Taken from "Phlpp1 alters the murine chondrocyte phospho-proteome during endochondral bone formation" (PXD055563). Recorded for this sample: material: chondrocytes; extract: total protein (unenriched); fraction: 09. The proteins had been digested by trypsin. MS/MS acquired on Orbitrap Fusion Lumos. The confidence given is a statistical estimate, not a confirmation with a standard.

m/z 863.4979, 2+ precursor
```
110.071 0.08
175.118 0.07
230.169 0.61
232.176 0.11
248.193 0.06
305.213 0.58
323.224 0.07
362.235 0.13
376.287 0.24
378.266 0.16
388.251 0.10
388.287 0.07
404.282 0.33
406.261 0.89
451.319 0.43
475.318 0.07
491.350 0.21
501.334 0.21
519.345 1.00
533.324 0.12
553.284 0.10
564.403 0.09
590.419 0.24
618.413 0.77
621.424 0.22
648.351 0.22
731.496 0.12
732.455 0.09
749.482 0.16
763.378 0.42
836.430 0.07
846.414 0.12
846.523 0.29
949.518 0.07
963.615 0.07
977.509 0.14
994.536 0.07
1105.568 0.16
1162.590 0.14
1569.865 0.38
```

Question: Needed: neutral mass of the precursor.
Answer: M = (m/z − 1.00728) × 2 = 1724.981 Da.

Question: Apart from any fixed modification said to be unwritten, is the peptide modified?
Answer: Yes. To report: a TMTpro tag on the N-terminus and a TMTpro tag on K10.

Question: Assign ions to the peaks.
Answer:
- 305.213: tag ion
- 376.287: a1
- 404.282: b1
- 451.319: y1
- 533.324: b2
- 564.403: y2
- 621.424: y3
- 648.351: b3
- 732.455: y4-NH3
- 749.482: y4
- 763.378: b4
- 846.414: b5-H2O
- 949.518: a6
- 963.615: y6
- 977.509: b6
- 1105.568: b7
- 1162.590: b8

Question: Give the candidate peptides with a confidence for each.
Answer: {"[+304.2071]-VEDDTLQGLK[+304.2071]": "99%"}